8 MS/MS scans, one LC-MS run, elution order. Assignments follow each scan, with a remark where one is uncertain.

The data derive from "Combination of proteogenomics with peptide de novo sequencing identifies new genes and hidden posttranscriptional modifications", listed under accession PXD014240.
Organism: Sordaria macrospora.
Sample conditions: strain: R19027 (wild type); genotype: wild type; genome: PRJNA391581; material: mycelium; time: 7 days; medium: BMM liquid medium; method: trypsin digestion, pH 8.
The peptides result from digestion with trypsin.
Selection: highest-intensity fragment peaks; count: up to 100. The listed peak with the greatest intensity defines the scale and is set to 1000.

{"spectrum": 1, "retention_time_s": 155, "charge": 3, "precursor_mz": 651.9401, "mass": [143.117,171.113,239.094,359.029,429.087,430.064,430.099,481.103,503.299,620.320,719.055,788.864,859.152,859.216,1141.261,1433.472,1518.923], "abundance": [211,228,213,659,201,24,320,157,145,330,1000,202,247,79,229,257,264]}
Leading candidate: none found

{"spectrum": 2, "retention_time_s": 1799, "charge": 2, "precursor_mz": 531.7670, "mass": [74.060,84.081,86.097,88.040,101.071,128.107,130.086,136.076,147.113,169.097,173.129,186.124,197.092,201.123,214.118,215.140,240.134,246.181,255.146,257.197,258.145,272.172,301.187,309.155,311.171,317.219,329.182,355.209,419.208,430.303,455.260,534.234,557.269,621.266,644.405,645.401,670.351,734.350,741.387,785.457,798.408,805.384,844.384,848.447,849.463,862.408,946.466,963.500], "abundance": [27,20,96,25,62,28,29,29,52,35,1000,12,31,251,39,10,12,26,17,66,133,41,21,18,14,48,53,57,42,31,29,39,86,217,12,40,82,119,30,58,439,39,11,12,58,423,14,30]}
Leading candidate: unassigned

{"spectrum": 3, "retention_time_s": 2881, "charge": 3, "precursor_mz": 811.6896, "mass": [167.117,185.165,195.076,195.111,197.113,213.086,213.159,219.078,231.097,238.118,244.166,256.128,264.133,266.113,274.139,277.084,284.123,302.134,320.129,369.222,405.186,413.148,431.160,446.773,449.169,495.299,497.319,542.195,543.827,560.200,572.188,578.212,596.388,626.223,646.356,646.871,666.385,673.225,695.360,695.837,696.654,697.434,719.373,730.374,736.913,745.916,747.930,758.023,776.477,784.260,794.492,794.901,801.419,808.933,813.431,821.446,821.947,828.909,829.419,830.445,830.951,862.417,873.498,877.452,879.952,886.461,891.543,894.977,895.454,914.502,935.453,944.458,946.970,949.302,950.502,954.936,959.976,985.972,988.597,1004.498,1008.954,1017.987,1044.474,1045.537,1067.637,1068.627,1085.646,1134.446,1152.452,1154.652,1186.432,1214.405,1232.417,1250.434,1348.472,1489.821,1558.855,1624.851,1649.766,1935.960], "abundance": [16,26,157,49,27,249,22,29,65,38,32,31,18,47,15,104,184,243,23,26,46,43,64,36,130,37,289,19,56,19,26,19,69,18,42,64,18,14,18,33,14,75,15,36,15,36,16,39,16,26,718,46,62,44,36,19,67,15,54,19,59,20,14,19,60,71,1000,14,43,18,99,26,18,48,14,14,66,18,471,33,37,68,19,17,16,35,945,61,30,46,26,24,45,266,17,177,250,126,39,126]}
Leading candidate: no peptide assigned

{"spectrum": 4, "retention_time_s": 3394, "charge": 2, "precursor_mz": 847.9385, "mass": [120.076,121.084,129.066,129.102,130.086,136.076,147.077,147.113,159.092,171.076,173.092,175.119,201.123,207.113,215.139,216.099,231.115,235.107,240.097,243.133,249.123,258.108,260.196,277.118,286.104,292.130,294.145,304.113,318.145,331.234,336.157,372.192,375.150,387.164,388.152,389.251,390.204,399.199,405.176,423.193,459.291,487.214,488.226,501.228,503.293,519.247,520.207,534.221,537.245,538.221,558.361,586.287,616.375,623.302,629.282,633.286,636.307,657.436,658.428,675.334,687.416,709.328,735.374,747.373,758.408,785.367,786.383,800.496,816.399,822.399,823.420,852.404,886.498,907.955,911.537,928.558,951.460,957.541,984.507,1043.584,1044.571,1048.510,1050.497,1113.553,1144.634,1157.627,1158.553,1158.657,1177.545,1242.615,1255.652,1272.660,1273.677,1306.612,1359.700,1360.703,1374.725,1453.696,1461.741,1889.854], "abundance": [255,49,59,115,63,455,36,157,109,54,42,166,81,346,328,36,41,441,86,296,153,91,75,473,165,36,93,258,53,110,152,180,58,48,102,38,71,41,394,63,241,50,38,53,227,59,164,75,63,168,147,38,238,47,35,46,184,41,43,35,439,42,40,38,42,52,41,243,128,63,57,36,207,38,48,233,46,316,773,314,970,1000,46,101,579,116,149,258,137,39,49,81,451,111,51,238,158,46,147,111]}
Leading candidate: no confident match

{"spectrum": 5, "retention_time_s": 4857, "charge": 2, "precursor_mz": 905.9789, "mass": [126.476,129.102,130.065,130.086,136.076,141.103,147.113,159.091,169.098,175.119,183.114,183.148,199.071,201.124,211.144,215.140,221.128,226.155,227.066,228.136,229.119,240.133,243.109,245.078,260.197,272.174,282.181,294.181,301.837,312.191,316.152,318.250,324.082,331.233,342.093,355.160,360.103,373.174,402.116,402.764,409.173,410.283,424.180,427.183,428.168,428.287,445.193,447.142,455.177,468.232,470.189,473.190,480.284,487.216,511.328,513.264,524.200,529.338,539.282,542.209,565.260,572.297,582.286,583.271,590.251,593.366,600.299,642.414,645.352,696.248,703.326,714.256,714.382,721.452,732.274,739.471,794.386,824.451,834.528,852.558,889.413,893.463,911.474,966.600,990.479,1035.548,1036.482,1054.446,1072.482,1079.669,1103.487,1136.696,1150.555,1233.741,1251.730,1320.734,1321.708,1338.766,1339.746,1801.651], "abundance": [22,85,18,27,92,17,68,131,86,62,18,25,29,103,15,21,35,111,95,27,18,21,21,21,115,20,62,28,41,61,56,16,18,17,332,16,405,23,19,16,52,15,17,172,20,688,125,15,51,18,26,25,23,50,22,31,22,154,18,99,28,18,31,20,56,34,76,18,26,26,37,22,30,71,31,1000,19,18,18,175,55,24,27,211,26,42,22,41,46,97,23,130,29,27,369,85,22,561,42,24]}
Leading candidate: unassigned

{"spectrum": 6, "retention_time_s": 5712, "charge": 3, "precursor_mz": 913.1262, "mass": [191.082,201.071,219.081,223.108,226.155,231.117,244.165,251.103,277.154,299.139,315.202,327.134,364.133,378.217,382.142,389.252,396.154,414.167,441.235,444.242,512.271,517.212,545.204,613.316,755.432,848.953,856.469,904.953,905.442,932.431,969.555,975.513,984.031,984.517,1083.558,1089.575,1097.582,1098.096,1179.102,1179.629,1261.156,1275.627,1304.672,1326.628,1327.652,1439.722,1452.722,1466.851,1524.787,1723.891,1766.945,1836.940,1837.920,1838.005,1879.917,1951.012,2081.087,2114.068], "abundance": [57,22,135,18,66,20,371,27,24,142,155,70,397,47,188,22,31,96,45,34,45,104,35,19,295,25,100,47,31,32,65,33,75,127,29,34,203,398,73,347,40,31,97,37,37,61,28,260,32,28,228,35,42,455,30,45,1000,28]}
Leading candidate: no reliable match
Some peaks fit a peptide that may have been co-isolated: MSYYLNEAANDLRDLLTPTLEAPK (3+, m/z 913.46): b2 219.081, y2 244.165, y3 315.202, b3 382.142, y4 444.242, b4 545.204, y7 755.432, y13 1466.851, y17 1838.005, y19 2081.087

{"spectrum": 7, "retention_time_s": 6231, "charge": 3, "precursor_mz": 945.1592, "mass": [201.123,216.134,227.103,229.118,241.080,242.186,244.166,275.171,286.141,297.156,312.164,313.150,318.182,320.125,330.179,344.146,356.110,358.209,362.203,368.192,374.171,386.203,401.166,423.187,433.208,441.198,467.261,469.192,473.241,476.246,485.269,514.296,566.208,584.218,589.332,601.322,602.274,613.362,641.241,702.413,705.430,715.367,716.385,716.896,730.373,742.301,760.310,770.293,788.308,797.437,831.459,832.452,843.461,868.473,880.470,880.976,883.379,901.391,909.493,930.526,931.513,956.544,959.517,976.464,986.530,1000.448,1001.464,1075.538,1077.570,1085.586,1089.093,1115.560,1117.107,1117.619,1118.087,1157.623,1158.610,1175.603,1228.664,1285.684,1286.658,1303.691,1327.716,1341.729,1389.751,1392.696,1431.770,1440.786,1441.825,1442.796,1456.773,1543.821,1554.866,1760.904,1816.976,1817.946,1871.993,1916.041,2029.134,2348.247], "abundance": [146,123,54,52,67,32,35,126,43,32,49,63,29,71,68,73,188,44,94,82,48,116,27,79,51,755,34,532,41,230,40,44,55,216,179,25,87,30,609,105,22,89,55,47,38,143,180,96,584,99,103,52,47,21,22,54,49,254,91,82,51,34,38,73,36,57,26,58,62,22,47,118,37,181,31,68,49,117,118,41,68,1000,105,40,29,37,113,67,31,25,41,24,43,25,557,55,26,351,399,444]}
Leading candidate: no peptide assigned

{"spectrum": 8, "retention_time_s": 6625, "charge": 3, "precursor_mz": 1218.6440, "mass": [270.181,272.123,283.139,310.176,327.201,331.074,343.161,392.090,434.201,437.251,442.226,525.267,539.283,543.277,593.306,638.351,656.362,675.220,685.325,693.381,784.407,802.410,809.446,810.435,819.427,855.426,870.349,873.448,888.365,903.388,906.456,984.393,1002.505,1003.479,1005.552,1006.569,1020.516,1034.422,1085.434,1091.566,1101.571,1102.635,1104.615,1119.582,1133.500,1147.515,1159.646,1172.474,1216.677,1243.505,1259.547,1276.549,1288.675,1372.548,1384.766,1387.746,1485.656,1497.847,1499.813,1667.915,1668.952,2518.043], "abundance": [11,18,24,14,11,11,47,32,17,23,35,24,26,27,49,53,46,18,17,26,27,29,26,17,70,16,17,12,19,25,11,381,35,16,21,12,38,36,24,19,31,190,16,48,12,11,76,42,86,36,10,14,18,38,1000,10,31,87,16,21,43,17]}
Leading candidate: unknown